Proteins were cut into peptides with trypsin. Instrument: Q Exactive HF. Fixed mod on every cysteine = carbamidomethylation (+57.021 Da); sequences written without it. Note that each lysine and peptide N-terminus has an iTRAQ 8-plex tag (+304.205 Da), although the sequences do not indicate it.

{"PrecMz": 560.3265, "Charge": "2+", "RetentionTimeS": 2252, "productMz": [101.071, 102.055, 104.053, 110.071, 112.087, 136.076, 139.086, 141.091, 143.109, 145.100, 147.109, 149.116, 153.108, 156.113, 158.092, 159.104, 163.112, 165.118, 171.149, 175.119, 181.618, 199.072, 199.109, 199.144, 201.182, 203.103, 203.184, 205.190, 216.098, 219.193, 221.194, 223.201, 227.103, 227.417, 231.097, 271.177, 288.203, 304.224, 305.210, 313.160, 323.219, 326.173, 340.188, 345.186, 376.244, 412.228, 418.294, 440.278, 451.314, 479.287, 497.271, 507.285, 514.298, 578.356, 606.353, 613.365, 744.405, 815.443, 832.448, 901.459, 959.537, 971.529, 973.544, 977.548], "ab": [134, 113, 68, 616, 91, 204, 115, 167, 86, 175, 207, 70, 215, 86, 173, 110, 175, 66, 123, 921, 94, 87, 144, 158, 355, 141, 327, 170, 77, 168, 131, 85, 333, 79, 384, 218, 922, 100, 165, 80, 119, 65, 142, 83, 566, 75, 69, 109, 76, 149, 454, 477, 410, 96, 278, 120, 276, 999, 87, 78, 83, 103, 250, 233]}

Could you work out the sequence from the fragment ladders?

Neutral mass 1118.638 Da (precursor m/z 560.3265, 2+).

Reading the y ions from the C-terminus, with water plus a proton (19.018) as the start:
y1 175.119: +156.101 = R
y2 288.203: +113.084 = L/I
y4 514.298: +226.095 = a gap, perhaps E + P
y5 613.365: +99.067 = V
y6 744.405: +131.040 = M
Difference between MH+ and the last y ion: 375.24 = A with the terminal +304.21

The b series is read from the N-terminus and starts from a proton (1.007):
b1 376.244: +375.237 = A with the terminal +304.21
b2 507.285: +131.041 = M
b3 606.353: +99.068 = V
b5 832.448: +226.095 = a gap, perhaps E + P
End of the b ladder to MH+ - H2O: 269.19 = a gap, perhaps L/I + R

So far the sequence reads AMV(226.095 Da)LR, with masses in place of the unread parts. L = Leu or Ile.

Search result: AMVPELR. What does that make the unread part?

The gap of 226.095 is PE, calculated 226.095.
Its calculated mass is 1118.642 Da, and the precursor gives 1118.638.

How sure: fairly high, 95%
Ion assignments: 102.055 = imm. E, 104.053 = imm. M, 112.087 = imm. R-NH3, 158.092 = y1-NH3, 175.119 = y1, 271.177 = y2-NH3, 288.203 = y2, 305.210 = cleaved tag, 340.188 = int PEL, 376.244 = b1, 479.287 = a2, 497.271 = y4-NH3, 507.285 = b2, 514.298 = y4, 578.356 = a3, 606.353 = b3, 613.365 = y5, 744.405 = y6, 832.448 = b5